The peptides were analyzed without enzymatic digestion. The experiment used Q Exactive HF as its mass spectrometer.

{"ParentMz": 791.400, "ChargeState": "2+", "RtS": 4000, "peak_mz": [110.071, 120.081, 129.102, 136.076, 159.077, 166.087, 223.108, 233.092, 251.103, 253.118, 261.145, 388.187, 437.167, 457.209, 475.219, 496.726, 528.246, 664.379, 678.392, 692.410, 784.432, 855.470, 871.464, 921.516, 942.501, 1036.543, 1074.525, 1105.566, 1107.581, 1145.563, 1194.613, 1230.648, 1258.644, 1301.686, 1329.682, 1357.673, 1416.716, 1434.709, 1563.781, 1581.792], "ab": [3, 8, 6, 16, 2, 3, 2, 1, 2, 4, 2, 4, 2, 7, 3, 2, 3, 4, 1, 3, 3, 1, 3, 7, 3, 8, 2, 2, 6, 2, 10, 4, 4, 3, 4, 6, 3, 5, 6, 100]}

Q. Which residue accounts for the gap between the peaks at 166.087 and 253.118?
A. The spacing comes out at 87.031. That corresponds to serine (S), residue mass 87.032.

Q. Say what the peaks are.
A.
mz,ion
166.087,y1
253.118,y2
664.379,y6
921.516,y8
1036.543,y9
1107.581,y10
1194.613,y11
1357.673,y12
388.187,b3
475.219,b4
1074.525,b9
1145.563,b10
1258.644,b11
1329.682,b12
1416.716,b13
457.209,b4-H2O
528.246,b5-H2O
1230.648,a11
1301.686,a12
1581.792,parent
159.077,internal SA
223.108,internal YS-CO
233.092,internal YS-H2O
251.103,internal YS
437.167,internal YSAD
120.081,F immonium
136.076,Y immonium

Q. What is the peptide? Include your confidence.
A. [-17.0265]-QIYSADEKRALASF
Estimated probability: 0.99
Lower-ranked matches: none in contention

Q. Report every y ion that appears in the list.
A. y1, y2, y6, y8, y9, y10, y11 and y12.

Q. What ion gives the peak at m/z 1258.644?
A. The signal at m/z 1258.644 corresponds to b11, namely the first 11 residues (QIYSADEKRAL), charge 1+.

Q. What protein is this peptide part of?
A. NKAP-like protein (NKAPL, Q5M9Q1, Homo sapiens), residues 359 to 372; the same sequence is also encoded elsewhere (other genes: 1).